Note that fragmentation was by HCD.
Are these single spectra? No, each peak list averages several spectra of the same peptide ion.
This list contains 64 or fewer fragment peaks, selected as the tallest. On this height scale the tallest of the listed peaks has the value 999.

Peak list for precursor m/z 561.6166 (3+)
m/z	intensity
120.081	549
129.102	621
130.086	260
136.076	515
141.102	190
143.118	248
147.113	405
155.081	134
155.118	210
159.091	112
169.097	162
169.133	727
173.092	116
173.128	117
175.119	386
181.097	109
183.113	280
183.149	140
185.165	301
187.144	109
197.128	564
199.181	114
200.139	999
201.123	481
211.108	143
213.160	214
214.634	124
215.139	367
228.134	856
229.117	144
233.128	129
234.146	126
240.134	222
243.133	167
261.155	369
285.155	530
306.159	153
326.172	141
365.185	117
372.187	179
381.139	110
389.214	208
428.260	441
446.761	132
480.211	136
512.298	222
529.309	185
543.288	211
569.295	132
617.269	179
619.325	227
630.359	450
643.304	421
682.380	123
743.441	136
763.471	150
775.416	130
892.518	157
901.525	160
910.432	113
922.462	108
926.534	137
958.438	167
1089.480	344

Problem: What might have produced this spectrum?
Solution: {"NLGLPVMNNLHDMSK": "99%"}

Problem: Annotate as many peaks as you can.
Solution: y1-H2O 129.102, y1-NH3 130.086, y1 147.113, a2 200.139, b2-NH3 211.108, b2 228.134, y2 234.146, b3 285.155, y3 365.185, y4 480.211, y5 617.269, y11^2 643.304, y8 958.438, y9 1089.480

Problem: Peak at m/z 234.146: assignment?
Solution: Peak m/z 234.146 -> y2: the last 2 residues (SK), charge 1+.

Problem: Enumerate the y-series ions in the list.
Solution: y1, y2, y3, y4, y5, y8, y9 and y11.